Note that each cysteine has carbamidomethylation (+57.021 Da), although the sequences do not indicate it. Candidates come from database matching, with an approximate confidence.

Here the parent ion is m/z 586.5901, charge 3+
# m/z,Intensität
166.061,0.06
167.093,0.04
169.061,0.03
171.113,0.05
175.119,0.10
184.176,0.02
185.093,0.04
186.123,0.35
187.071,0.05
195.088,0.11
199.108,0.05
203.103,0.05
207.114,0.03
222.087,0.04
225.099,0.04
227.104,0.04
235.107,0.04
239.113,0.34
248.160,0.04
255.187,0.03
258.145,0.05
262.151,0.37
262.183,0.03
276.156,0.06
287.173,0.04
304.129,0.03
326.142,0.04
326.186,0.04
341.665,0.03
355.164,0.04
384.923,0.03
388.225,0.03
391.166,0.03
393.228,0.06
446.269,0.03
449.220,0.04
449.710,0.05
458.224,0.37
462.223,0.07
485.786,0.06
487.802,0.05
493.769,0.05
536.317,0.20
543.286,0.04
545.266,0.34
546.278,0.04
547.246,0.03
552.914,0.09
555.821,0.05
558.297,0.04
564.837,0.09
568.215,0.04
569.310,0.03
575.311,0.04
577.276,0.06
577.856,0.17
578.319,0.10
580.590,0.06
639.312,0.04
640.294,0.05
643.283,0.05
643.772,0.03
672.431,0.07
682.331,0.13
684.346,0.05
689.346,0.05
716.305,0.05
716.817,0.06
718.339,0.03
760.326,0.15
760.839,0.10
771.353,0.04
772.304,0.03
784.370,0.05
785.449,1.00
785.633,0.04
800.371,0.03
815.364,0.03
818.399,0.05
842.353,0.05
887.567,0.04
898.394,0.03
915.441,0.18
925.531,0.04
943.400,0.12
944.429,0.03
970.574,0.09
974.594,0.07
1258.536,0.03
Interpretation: THSFENVTCHPADSR
Est. probability: 99%
Theoretical neutral mass: 1756.7587 Da
Precursor error: -5.8 ppm
Order taken from the database: T1-H2, E5-N6, P11-D13
Fragment matches:
m/z 175.119: y1
m/z 239.113: b2
m/z 262.151: y2
m/z 326.142: b3
m/z 341.665: y6 2+
m/z 449.710: b8-H2O 2+
m/z 545.266: y5
m/z 580.590: precursor-H2O 3+
m/z 643.283: y11 2+
m/z 682.331: y6
m/z 716.305: b6
m/z 716.817: y12 2+
m/z 760.326: y13 2+
m/z 815.364: b7
m/z 842.353: y7
m/z 898.394: b8-H2O
m/z 943.400: y8

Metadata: Species of origin: Cricetulus griseus. Sample conditions: strain: CHO-K1 (monoclonal antibody producing); material: cells; medium: SFM-II; treatment: temperature shift to 31 °C. Proteolysis was carried out with trypsin. The instrument was Orbitrap Eclipse, and the fragmentation method was HCD.